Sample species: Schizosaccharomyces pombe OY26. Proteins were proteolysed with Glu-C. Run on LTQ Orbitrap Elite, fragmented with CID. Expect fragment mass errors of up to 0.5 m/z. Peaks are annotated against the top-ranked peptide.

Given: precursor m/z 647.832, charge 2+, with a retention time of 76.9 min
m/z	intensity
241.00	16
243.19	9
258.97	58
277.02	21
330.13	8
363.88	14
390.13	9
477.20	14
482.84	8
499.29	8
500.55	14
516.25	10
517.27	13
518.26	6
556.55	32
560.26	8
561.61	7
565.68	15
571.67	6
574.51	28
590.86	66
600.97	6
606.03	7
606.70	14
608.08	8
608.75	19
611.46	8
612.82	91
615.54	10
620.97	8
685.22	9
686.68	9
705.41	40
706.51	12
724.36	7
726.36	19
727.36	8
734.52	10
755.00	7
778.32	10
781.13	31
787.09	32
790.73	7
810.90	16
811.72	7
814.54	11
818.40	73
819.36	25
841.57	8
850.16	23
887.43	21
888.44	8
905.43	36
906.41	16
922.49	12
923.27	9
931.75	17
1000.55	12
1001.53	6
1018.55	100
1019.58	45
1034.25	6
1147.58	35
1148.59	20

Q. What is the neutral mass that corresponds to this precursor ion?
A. The value is 1293.649 Da, the product of (m/z − 1.00728) and 2.

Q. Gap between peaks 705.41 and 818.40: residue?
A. The spacing comes out at 112.99. That corresponds to leucine or isoleucine (L/I), residue mass 113.08.

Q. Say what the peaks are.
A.
277.02: y2
390.13: y3
477.20: y4
499.29: b5-H2O
517.27: b5
705.41: b7
706.51: b7 M+1
778.32: y7
818.40: b8
819.36: b8 M+1
887.43: b9-H2O
905.43: b9
906.41: b9 M+1
1000.55: b10-H2O
1018.55: b10
1019.58: b10 M+1
1147.58: b11
1148.59: b11 M+1

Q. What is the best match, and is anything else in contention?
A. KLSSTGMLSIEE, probability 0.99

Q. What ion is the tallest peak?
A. Peak m/z 1018.55 -> b10: the first 10 residues (KLSSTGMLSI), charge 1+.

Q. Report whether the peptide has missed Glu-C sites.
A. No cut occurred after E11, so the count is 1.